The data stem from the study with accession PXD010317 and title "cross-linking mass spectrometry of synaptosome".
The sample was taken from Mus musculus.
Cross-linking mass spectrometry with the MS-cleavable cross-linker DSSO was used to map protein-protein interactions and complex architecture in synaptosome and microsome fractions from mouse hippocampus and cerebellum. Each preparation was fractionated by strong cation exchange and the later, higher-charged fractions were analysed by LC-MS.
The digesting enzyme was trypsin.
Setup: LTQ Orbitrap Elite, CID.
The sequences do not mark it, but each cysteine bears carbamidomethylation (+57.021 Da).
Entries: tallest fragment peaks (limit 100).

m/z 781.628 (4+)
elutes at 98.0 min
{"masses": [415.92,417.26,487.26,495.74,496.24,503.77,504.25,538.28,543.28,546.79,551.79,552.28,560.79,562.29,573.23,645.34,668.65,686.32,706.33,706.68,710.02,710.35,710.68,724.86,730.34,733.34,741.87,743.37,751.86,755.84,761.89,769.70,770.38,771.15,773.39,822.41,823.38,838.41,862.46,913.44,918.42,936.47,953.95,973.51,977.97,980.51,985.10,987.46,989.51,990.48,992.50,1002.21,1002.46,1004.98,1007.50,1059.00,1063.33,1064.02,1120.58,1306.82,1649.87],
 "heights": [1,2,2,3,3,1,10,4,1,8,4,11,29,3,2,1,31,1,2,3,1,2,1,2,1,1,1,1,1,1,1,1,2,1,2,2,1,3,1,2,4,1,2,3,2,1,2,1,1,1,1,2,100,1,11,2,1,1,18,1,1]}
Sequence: LFREEFNALPACPIQATCEAASKEENK
Estimated confidence: good, 90%
Modified residues: only the fixed ones; Chemical formula: C134H211N37O45S2; Explained intensity: 79%; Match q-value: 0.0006; Protein: Receptor-type tyrosine-protein phosphatase alpha (Ptpra, P18052); Residues: 231-257; Measured neutral mass: 3122.483 Da; Residues the ladder does not order: L1-R3, E4-F6, Q15-K27
Fragment assignments: y18++ = 1002.46, y18+++ = 668.65, b9++ = 560.79, b9 = 1120.58, b9-NH3++ = 552.28, b8 = 1007.50, b8++ = 504.25, b9-H2O++ = 551.79, y16++ = 918.42, y15++ = 838.41, b8-NH3++ 13C = 496.24, b8-NH3++ = 495.74, b3 = 417.26, y19+++ = 706.33, y17++ = 953.95, b6 = 822.41, y19++ = 1059.00, b13++ = 773.39, b12++ = 724.86, b8-NH3 = 990.48, y13++ = 733.34, b7 = 936.47, y9-H2O = 987.46